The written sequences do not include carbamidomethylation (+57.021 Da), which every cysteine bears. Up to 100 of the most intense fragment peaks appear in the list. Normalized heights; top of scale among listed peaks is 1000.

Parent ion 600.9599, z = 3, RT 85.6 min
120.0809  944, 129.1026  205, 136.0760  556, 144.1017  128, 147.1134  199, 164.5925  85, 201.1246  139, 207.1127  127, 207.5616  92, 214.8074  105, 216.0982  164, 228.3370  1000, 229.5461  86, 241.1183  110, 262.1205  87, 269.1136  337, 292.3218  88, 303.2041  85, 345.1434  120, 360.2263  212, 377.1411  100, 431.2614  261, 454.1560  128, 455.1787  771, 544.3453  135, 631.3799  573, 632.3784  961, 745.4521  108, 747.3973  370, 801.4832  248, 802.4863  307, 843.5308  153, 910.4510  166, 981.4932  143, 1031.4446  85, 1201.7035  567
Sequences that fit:
1. SQEVAASFAYDVSDALK (confidence 0.90)
Modifications: none
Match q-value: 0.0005
Annotated peaks: [(120.08, "imm. F"), (129.10, "y1-H2O"), (136.08, "imm. Y"), (147.11, "y1"), (216.10, "b2"), (345.14, "b3"), (747.40, "y7"), (910.45, "y8"), (981.49, "y9")]

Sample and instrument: The sample is from Kingella kingae PYKK081. Conditions of this sample: strain: KK03; genotype: wild type; material: purified type IV pili; medium: chocolate agar. Protein digestion was performed with trypsin. Analysis was carried out on Orbitrap Exploris 480.